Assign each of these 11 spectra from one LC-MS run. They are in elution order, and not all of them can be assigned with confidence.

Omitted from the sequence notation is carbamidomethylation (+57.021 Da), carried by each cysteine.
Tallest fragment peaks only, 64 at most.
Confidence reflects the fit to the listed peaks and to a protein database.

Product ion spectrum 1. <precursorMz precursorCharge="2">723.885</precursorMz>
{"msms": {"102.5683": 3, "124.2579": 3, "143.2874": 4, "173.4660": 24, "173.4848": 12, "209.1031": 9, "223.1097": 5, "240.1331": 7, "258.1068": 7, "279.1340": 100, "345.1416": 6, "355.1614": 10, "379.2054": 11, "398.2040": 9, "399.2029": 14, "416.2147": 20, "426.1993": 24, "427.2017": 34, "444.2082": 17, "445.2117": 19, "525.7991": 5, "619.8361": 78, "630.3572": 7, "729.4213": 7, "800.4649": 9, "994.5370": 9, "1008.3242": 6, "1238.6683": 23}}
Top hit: AHPFGHAVVAGVER
Chance of being right: 0.90
Alternative assignments: nothing close
Precursor neutral mass: 1445.755 Da | Stretches of unproven order: A1-H2, P3-F4, G5-H6, V9-R14
Fragment assignments: 209.1031 is b2; 619.8361 is y12²⁺; 630.3572 is y6; 729.4213 is y7; 800.4649 is y8; 994.5370 is y10; 1238.6683 is y12

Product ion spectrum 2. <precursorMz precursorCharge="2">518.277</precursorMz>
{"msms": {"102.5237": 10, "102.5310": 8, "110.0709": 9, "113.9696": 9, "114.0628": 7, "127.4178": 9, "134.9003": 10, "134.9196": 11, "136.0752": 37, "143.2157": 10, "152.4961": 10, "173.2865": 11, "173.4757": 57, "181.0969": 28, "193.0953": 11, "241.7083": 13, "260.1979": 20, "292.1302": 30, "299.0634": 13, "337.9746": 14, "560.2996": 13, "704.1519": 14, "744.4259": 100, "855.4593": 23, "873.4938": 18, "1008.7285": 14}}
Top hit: YQAINADLK
Chance of being right: 0.90
Alternative assignments: nothing close
Precursor neutral mass: 1034.539 Da | Stretches of unproven order: Y1-Q2, A3-I4, N5-D7, L8-K9
Fragment assignments: 136.0752 is imm Y; 260.1979 is y2; 292.1302 is b2; 560.2996 is y5; 744.4259 is y7; 855.4593 is y8-NH3

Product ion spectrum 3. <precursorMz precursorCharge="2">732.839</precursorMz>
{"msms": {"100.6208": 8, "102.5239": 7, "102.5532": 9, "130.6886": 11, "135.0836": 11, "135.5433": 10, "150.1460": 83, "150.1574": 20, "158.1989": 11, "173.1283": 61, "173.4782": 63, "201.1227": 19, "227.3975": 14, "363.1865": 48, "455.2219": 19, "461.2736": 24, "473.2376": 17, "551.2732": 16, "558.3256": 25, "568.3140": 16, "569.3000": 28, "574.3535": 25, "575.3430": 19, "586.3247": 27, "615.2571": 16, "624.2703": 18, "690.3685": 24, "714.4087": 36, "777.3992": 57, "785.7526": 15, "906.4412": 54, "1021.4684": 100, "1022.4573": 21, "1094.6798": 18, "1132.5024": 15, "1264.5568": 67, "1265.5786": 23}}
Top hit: SLDQDESDVISEK
Chance of being right: 0.99
Alternative assignments: nothing close
Precursor neutral mass: 1463.663 Da | Stretches of unproven order: S1-L2, D3-Q4, V9-I10, S11-K13
Fragment assignments: 173.1283 is a2; 201.1227 is b2; 363.1865 is y3; 575.3430 is y5; 624.2703 is y11-NH3²⁺; 690.3685 is y6; 777.3992 is y7; 906.4412 is y8; 1021.4684 is y9; 1132.5024 is y10-NH3; 1264.5568 is y11

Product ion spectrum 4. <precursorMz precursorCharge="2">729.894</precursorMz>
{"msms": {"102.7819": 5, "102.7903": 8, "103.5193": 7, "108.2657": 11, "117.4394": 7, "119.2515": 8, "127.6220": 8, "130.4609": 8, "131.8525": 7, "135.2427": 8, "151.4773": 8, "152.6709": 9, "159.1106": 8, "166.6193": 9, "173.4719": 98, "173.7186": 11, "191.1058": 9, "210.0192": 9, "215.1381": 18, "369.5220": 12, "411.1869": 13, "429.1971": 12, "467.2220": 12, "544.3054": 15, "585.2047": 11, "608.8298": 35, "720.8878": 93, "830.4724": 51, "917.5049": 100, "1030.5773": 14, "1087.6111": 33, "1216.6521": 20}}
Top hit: ELEGLSGEEIVKR
Chance of being right: 0.90
Alternative assignments: nothing close
Precursor neutral mass: 1457.773 Da | Stretches of unproven order: E1-L2, G7-R13
Fragment assignments: 215.1381 is a2; 411.1869 is b4-H2O; 429.1971 is b4; 544.3054 is y10²⁺; 608.8298 is y11²⁺; 720.8878 is precursor-H2O²⁺; 830.4724 is y7; 917.5049 is y8; 1087.6111 is y10; 1216.6521 is y11

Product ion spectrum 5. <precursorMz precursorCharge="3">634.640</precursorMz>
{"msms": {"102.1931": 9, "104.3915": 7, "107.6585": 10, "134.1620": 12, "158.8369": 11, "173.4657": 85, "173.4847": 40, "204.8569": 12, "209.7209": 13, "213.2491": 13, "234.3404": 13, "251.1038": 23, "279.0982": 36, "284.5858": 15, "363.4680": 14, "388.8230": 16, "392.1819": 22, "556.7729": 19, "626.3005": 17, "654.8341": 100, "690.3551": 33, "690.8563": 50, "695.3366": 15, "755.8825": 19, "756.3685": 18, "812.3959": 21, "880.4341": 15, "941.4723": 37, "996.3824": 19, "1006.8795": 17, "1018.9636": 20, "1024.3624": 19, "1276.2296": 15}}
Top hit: DYLMAPVGNPDGADKPNK
Chance of being right: 0.90
Alternative assignments: nothing close
Precursor neutral mass: 1900.898 Da | Stretches of unproven order: D1-Y2, P6-V7, G8-N9, P10-K18
Fragment assignments: 251.1038 is a2; 279.0982 is b2; 392.1819 is b3; 556.7729 is y11²⁺; 654.8341 is y13²⁺; 690.3551 is y14²⁺; 690.8563 is y14²⁺ isotope; 755.8825 is y15²⁺; 941.4723 is y9

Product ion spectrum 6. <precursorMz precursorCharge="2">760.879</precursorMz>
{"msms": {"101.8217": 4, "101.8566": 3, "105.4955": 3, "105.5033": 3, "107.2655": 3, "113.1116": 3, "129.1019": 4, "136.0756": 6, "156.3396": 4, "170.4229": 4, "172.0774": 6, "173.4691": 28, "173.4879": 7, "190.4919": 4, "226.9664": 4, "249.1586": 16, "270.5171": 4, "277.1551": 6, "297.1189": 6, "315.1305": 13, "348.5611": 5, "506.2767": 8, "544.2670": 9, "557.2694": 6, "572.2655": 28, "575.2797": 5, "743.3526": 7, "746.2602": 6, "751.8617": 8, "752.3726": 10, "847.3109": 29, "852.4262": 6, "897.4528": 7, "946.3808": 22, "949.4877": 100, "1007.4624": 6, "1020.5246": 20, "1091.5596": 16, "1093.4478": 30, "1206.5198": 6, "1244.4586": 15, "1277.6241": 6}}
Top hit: KDGEAAPAGFAPSFR
Chance of being right: 0.90
Alternative assignments: nothing close
Precursor neutral mass: 1519.743 Da | Stretches of unproven order: K1-D2, G3-E4, A8-R15
Fragment assignments: 544.2670 is a6; 572.2655 is b6; 852.4262 is y8; 949.4877 is y9; 1020.5246 is y10; 1091.5596 is y11; 1277.6241 is y13

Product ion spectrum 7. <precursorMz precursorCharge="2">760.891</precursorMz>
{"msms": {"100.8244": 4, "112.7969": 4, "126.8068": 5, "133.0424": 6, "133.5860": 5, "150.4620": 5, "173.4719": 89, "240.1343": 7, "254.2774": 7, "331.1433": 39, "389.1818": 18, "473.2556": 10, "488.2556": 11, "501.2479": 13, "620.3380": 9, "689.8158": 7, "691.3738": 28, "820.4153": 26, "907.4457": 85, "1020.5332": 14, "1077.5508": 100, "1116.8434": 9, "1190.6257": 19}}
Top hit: IGCIGLSEASASSIR
Chance of being right: 0.99
Alternative assignments: nothing close
Precursor neutral mass: 1519.767 Da | Stretches of unproven order: I1-C3, S10-R15
Fragment assignments: 133.0424 is imm C(cam); 331.1433 is b3; 473.2556 is a5; 501.2479 is b5; 620.3380 is y6; 691.3738 is y7; 820.4153 is y8; 907.4457 is y9; 1020.5332 is y10; 1077.5508 is y11; 1190.6257 is y12

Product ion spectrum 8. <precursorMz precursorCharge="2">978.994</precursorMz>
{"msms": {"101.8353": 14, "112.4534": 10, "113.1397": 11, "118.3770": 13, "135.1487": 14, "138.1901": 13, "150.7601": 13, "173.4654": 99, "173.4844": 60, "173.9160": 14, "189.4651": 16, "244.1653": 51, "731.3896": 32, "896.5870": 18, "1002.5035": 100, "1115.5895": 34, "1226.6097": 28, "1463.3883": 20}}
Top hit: VLAGEEDQLGDVSTLADPK
Chance of being right: 0.60
Alternative assignments: something unlisted, 0.40
Precursor neutral mass: 1955.973 Da
Fragment assignments: 244.1653 is y2; 731.3896 is y7; 1002.5035 is y10; 1115.5895 is y11

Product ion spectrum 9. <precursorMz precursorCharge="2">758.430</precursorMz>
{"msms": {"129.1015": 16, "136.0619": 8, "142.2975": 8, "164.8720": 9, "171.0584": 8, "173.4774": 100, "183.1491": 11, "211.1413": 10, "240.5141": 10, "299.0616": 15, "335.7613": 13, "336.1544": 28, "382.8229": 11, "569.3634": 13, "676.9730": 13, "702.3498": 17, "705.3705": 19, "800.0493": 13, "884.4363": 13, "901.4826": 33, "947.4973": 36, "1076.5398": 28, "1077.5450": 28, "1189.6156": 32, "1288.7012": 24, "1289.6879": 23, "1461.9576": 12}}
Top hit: KVVLEIEQTFGPR
Chance of being right: 0.90
Alternative assignments: nothing close
Precursor neutral mass: 1514.845 Da | Stretches of unproven order: K1-V2, I6-E7, Q8-R13
Fragment assignments: 211.1413 is b2-NH3; 569.3634 is b5; 705.3705 is y6; 947.4973 is y8; 1076.5398 is y9; 1077.5450 is y9 isotope; 1189.6156 is y10; 1288.7012 is y11

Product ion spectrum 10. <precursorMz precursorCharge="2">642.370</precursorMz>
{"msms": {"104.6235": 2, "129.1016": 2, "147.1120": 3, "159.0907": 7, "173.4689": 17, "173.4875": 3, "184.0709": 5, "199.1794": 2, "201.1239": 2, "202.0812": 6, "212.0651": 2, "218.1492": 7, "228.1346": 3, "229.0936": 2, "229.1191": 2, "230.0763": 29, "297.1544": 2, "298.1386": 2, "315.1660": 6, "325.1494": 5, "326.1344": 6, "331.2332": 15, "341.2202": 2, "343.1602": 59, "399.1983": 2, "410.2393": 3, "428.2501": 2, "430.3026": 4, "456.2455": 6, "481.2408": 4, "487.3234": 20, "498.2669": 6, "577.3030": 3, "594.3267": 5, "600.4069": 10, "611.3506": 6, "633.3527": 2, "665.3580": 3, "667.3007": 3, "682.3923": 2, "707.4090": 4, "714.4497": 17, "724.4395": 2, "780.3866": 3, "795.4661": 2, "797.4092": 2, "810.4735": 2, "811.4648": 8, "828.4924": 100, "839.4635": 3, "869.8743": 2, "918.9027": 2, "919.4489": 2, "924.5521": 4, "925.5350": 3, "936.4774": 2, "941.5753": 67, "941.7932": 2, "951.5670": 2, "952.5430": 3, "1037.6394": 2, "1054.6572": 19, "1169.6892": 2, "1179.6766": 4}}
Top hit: NDLINNLGVIAK
Chance of being right: 0.99
Alternative assignments: nothing close
Precursor neutral mass: 1282.725 Da | Stretches of unproven order: none
Fragment assignments: 129.1016 is y1-H2O; 147.1120 is y1; 201.1239 is y2-NH3; 202.0812 is a2; 212.0651 is b2-H2O; 218.1492 is y2; 228.1346 is internal-IN; 229.0936 is internal-NN; 229.1191 is internal-DL; 230.0763 is b2; 315.1660 is a3; 325.1494 is b3-H2O; 326.1344 is b3-NH3; 331.2332 is y3; 341.2202 is internal-LIN; 343.1602 is b3; 399.1983 is internal-NNLG; 428.2501 is a4; 430.3026 is y4; 456.2455 is b4; 487.3234 is y5; 600.4069 is y6; 667.3007 is b6-NH3; 714.4497 is y7; 780.3866 is b7-NH3; 797.4092 is b7; 811.4648 is y8-NH3; 828.4924 is y8; 924.5521 is y9-NH3; 936.4774 is b9-NH3; 941.5753 is y9; 1037.6394 is y10-NH3; 1054.6572 is y10; 1169.6892 is y11

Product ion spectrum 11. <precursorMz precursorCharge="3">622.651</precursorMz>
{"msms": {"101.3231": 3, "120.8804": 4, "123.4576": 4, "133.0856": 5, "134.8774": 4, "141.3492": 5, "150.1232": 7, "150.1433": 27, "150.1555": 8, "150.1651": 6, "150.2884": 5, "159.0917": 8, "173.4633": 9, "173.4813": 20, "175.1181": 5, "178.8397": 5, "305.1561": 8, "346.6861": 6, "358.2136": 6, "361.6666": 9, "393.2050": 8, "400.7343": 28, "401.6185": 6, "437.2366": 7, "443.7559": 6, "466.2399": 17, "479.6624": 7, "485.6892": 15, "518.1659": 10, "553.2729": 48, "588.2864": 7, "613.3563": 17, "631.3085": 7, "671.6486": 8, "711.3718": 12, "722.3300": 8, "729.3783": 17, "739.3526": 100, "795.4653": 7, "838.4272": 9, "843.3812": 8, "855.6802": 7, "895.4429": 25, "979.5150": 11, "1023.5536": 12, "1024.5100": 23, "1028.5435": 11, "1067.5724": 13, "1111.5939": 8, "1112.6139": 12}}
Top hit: LTTQDGLLEGVWSYQR
Chance of being right: 0.90
Alternative assignments: nothing close
Precursor neutral mass: 1864.931 Da | Stretches of unproven order: L1-L7, L8-E9, Y14-Q15
Fragment assignments: 159.0917 is imm W; 175.1181 is y1; 361.6666 is y5-NH3²⁺; 466.2399 is y3; 553.2729 is y4; 711.3718 is b7-H2O; 722.3300 is y5-NH3; 729.3783 is b7; 739.3526 is y5; 838.4272 is y6; 895.4429 is y7

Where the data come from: Source species: Schizosaccharomyces japonicus. The study asks which proteins stably or transiently associate with the nuclear poly(A)-binding protein Pab2 in fission yeast Schizosaccharomyces japonicus, as part of work on Pab2's role in centromeric heterochromatin. Biotinylated proteins from a strain expressing Pab2-TurboID were compared with those from the untagged parental strain. Experimental condition: material: vegetative cells; genotype: parental strain (untagged); treatment: no bait (parental control); extract: streptavidin enrichment of biotinylated proteins. For digestion, trypsin was used. Note that the data were acquired on Orbitrap Fusion with HCD fragmentation.